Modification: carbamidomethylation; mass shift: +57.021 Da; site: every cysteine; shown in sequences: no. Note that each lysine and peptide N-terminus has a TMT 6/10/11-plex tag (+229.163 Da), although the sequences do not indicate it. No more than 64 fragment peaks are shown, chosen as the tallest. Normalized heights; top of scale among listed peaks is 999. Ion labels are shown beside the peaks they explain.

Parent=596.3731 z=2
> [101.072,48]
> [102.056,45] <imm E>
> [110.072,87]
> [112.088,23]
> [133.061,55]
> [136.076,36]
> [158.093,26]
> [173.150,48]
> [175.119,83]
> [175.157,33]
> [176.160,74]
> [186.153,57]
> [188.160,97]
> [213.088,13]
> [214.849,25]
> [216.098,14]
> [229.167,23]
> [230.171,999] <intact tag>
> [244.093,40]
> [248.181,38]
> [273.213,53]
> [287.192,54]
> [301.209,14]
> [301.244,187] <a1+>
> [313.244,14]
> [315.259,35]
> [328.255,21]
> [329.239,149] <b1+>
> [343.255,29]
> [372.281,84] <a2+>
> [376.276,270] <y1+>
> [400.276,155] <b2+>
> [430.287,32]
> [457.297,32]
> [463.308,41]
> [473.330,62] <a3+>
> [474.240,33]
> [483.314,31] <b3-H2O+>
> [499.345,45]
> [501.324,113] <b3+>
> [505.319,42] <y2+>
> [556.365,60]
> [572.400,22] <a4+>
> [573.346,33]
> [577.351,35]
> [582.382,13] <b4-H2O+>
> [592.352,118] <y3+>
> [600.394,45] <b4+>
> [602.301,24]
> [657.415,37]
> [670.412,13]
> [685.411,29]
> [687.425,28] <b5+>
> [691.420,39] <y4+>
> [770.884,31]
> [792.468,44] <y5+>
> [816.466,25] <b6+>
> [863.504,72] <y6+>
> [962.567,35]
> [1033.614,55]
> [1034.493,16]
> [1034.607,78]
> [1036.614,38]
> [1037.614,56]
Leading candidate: VATVSEK
Reliability: 99%
Alternative assignments: none
Modified residues: only the fixed ones | Calculated monoisotopic mass: 1190.7276 Da | Share of listed intensity explained: 59% | Cleavages seen: 6 of 6 | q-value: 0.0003 | Protein: CAP-Gly domain-containing linker protein 1 (Clip1, Q922J3) | Residues: 456-462 | Neutral mass: 1190.732 Da | Residues the ladder does not order: none

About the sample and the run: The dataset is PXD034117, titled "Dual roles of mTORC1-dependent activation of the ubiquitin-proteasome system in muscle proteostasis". Derived from Mus musculus. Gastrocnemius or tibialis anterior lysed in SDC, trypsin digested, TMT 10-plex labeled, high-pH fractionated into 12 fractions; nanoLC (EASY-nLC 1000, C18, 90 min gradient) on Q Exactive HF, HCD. Sample details: material: skeletal muscle. Protein cleavage by trypsin. What were the spectra measured on? Q Exactive HF.